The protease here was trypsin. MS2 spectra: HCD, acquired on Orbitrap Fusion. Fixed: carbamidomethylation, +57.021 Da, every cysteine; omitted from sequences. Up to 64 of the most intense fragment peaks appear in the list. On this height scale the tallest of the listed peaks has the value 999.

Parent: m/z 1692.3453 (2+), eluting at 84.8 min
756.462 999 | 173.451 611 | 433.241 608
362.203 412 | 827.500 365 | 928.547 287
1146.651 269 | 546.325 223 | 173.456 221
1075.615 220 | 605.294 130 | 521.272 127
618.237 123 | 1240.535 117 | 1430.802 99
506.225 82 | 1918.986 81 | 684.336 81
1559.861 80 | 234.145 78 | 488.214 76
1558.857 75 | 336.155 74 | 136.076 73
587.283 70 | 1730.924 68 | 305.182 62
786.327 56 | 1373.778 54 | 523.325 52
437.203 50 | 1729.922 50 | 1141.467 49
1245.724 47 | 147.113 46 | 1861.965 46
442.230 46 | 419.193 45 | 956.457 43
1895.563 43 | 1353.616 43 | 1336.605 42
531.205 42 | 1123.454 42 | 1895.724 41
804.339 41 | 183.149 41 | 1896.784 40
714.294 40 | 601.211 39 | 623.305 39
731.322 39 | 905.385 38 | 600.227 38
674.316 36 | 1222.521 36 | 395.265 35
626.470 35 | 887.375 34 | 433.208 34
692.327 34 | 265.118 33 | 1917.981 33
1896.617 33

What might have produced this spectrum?
  TAYTSVSSDDNVILGMGNGAGGAVAFTAPLIAGASK: almost certain, 99%

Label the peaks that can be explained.
- 756.462: y8
- 433.241: y5
- 362.203: y4
- 827.500: y9
- 928.547: y10
- 1146.651: y12
- 546.325: y6
- 1075.615: y11
- 605.294: b6-H2O
- 1240.535: b12
- 1430.802: y16
- 506.225: b5-H2O
- 1559.861: y18 iso1
- 234.145: y2
- 1558.857: y18
- 336.155: b3
- 136.076: imm. Y
- 1730.924: y20 iso1
- 305.182: y3
- 1373.778: y15
- 523.325: internal PLIAGA
- 437.203: b4
- 1729.922: y20
- 1141.467: b11
- 1245.724: y13
- 147.113: y1
- 442.230: internal DNVI
- 419.193: b4-H2O
- 1353.616: b13
- 1123.454: b11-H2O
- 623.305: b6
- 1222.521: b12-H2O
- 395.265: internal APLI
- 692.327: b7-H2O
- 265.118: internal YT
- 1917.981: y22

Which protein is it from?
Outer membrane porin (SMUL_0627, A0AA86ALN7, Sulfurospirillum multivorans), residues 305 to 340.

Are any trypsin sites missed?
Missed cleavages: none.

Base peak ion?
m/z: 756.462 | Ion: y8 | Description: the last 8 residues (PLIAGASK), charge 1+

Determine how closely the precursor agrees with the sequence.
The m/z should be 1692.3430 in theory, so the error is +1.3 ppm.